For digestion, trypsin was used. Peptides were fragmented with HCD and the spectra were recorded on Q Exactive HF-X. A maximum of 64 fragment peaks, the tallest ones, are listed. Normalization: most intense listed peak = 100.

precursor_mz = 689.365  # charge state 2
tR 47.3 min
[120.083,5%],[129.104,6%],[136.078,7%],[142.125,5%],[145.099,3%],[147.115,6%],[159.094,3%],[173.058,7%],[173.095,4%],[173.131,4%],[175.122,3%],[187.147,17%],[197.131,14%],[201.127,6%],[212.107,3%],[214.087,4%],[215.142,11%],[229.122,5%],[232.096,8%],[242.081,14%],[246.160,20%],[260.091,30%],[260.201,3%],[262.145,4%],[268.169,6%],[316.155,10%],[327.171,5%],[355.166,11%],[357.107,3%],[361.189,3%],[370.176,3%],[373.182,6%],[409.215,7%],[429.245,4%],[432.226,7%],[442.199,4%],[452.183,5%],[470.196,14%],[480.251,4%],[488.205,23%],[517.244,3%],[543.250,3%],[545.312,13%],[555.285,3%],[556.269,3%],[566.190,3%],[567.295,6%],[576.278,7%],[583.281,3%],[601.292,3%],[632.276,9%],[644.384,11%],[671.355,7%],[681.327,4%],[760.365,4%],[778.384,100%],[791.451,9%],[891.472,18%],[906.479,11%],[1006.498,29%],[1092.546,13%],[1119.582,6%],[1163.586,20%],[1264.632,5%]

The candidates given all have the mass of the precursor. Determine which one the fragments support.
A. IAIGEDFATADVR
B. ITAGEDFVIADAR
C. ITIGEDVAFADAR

Choice B, ITAGEDFVIADAR. b and y ions that find a matching peak: 2 for A, 12 for B and 7 for C.

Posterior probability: 0.99
Peak labels: 120.083 = immonium F, 175.122 = y1, 187.147 = a2, 197.131 = b2-H2O, 215.142 = b2, 246.160 = y2, 268.169 = b3-H2O, 361.189 = y3, 432.226 = y4, 545.312 = y5, 644.384 = y6, 791.451 = y7, 906.479 = y8, 1092.546 = y10, 1163.586 = y11, 1264.632 = y12
Probable co-eluting peptide: DGSLDIPNSAFDK/2 at m/z 689.84, with 147.115 = y1, 173.058 = b2, 260.091 = b3, 262.145 = y2, 409.215 = y3, 480.251 = y4, 488.205 = b5, 601.292 = b6, 681.327 = y6, 778.384 = y7, 891.472 = y8, 1006.498 = y9, 1119.582 = y10